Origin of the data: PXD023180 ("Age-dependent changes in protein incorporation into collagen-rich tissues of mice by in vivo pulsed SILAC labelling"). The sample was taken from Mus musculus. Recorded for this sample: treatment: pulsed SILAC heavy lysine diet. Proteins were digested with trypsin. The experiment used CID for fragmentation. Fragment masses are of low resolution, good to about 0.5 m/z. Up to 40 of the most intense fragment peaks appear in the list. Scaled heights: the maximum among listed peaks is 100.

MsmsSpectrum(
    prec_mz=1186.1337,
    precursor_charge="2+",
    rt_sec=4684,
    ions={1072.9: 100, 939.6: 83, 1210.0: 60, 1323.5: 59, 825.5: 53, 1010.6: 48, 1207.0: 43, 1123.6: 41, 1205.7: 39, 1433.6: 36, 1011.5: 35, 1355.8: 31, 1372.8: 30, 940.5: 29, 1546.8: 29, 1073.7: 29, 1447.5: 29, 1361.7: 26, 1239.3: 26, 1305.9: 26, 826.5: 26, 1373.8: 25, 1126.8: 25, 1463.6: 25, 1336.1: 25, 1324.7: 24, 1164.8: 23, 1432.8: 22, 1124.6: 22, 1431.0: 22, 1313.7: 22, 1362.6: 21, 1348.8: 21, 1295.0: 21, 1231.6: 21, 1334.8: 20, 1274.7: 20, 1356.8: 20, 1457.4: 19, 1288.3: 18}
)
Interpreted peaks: 825.5 y7; 939.6 y8; 1010.6 y9; 1123.6 y10; 1072.9 y19++; 1361.7 b13; 1432.8 b14; 1546.8 b15; 1231.6 b12-NH3; 826.5 y7 M+1; 940.5 y8 M+1; 1011.5 y9 M+1; 1124.6 y10 M+1; 1362.6 b13 M+1
Peptide call: GAVPYVQAFDSLLANPVAEYLK[Label:13C(6)], probability 0.90
Modified residues: a heavy SILAC label on K22 | Elemental formula: C105[13C]6H169N25O32 | Protein's organism: Mus musculus | Precursor neutral mass: 2370.253 Da | Stretches of unproven order: G1-V3, P4-L12, P16-K22